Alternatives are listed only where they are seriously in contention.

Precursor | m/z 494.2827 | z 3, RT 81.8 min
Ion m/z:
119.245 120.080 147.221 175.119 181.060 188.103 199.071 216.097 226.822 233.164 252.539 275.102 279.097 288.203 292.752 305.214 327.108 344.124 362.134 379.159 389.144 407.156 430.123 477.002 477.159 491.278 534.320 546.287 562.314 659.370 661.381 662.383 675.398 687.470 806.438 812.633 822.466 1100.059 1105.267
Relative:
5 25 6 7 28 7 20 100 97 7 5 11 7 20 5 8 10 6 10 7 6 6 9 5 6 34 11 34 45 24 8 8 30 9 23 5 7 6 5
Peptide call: (+304.21)-ADAIFIEELR (confidence 99%)
PTMs: a TMTpro tag on the N-terminus
Formula: C61[13C]7H110N14[15N]2O20
Theoretical neutral mass: 1479.8258 Da
Error: +0.3 ppm
Share of listed intensity explained: 40%
Order not fixed by the main ion series: A1-D2
Ion assignments:
120.080: F immonium
175.119: y1
288.203: y2
305.214: tag ion
491.278: b2
534.320: a3
546.287: y4
562.314: b3
659.370: y5
675.398: b4
806.438: y6
822.466: b5

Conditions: The peptides come from proteins digested with trypsin. Recorded on Orbitrap Fusion Lumos.